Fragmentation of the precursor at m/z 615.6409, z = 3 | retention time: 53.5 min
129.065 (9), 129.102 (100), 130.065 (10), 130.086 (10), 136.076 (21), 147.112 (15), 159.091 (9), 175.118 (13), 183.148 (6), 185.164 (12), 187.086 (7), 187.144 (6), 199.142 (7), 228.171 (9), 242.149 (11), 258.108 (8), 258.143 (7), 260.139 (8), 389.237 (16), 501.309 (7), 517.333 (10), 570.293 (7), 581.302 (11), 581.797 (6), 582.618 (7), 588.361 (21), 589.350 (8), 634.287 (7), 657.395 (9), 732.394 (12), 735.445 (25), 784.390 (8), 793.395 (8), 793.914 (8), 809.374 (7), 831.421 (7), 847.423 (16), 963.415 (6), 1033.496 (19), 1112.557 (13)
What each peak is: 129.102 (y1-H2O) | 735.445 (y6) | 588.361 (y5) | 389.237 (y3) | 147.112 (y1) | 1112.557 (y9) | 130.086 (y1-NH3) | 517.333 (y4) | 228.171 (b2) | 634.287 (b6) | 258.143 (y2-H2O) | 582.618 (y15+++) | 809.374 (y14++) | 963.415 (b9)
Proposed sequence: VKM(ox)GDSVDDFFAKLEK (0.99)
Molecular formula: C82H129N19O27S
Calculated monoisotopic mass: 1843.9026 Da
Precursor mass error: -0.9 ppm
Explained intensity: 50%
Species: Aspergillus brasiliensis
Order taken from the database: M3-S6, L14-E15

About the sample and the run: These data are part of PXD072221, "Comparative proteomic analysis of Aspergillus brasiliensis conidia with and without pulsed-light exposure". The sample analysed here came from Aspergillus brasiliensis CBS 101740. Experimental condition: strain: CBS 101740; material: conidia; treatment: untreated control; dose: 0 J/cm2. The proteins had been digested by trypsin. MS used: Q Exactive HF.